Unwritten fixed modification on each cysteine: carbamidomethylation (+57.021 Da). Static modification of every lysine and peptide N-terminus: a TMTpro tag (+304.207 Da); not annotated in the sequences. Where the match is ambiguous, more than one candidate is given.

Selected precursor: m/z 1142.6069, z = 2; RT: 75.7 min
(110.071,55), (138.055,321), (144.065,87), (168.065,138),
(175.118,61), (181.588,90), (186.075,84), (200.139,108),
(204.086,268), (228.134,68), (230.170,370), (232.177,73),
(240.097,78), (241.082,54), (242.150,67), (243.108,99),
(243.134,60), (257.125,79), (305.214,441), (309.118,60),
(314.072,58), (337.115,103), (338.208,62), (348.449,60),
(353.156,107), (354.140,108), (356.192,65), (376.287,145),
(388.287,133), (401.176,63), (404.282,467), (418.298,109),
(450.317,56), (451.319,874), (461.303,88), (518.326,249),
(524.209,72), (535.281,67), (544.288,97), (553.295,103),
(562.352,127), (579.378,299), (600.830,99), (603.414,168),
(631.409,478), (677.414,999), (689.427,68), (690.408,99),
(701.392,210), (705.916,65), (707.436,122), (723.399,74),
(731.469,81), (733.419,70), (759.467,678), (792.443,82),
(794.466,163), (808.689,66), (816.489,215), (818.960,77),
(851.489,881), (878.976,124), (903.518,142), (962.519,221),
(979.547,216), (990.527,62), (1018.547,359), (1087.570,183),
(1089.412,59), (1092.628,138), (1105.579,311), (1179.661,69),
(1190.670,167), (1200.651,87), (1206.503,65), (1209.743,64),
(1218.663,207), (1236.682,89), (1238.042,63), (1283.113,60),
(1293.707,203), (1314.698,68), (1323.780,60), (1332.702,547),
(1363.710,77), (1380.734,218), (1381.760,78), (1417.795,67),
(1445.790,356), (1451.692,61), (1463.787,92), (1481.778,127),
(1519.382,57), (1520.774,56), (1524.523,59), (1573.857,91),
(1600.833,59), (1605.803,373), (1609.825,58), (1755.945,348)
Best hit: QQNQTSGGSLQGSQQK
Chance of being right: 0.99
Elemental formula: C81[13C]14H160N26[15N]4O34; Calculated mass: 2283.2064 Da; Error: -3.1 ppm; Bonds covered: 13 of 15
Peak identities:
- 305.214: tag ion
- 401.176: internal QGSQ
- 451.319: y1
- 562.352: y2-NH3
- 579.378: y2
- 689.427: y3-H2O
- 690.408: y3-NH3
- 707.436: y3
- 794.466: y4
- 851.489: y5
- 962.519: y6-NH3
- 979.547: y6
- 1092.628: y7
- 1179.661: y8
- 1218.663: y9-H2O
- 1236.682: y9
- 1293.707: y10
- 1363.710: y11-NH3
- 1380.734: y11
- 1463.787: y12-H2O
- 1481.778: y12
- 1609.825: y13

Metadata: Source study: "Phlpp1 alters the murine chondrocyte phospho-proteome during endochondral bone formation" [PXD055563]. The sample comes from Mus musculus. Sample conditions: material: chondrocytes; extract: total protein (unenriched); fraction: 05. The sample was digested using trypsin. Acquisition was done on Orbitrap Fusion Lumos.